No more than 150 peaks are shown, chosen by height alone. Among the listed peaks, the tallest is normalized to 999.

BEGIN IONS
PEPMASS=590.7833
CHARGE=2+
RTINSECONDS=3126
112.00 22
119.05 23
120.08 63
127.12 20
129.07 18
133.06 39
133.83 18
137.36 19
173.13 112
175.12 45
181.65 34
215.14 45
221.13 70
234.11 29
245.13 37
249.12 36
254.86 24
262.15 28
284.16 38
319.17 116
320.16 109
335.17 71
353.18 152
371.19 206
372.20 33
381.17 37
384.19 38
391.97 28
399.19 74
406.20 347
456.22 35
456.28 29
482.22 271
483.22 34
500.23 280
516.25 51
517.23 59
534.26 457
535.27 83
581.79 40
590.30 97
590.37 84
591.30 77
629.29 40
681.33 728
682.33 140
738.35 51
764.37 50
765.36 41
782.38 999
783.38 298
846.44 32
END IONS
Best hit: [-17.0265]-QSSITFQSGSR
Assignment confidence: firm, 99%
Could also be: none in contention
PTMs: cyclisation to pyroglutamate on the N-terminus; Precursor mass error: +0.0 ppm; Bond coverage: 7 of 10; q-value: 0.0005; Residues the ladder does not order: Q1-I4
Fragment annotation: 175.12: y1 | 262.15: y2 | 319.17: y3 | 406.20: y4 | 534.26: y5 | 681.33: y6 | 782.38: y7 | 399.19: b4 | 500.23: b5 | 517.23: y5-NH3 | 764.37: y7-H2O | 482.22: b5-H2O | 629.29: b6-H2O | 371.19: a4 | 215.14: int(IT) | 221.13: int(TF-CO) | 249.12: int(TF) | 120.08: immonium F | 372.20: a4 M+1 | 483.22: b5-H2O M+1 | 535.27: y5 M+1 | 682.33: y6 M+1 | 783.38: y7 M+1

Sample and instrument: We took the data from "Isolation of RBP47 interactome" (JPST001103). Material from Arabidopsis thaliana was analysed. The study asks whether the stress granule protein TSN acts as a scaffold for stress granule composition in Arabidopsis. GFP-RBP47 protein complexes were immunoprecipitated from leaves of wild-type and tsn1 tsn2 double knockout plants under normal (23°C) or heat stress (39°C, 60 min) conditions. Free-GFP plants were the control, with two biological replicates. Sample details: material: leaf; extract: anti-GFP immunoprecipitate, on-bead tryptic digest. Enzyme used for proteolysis: trypsin. Spectra from LTQ Orbitrap.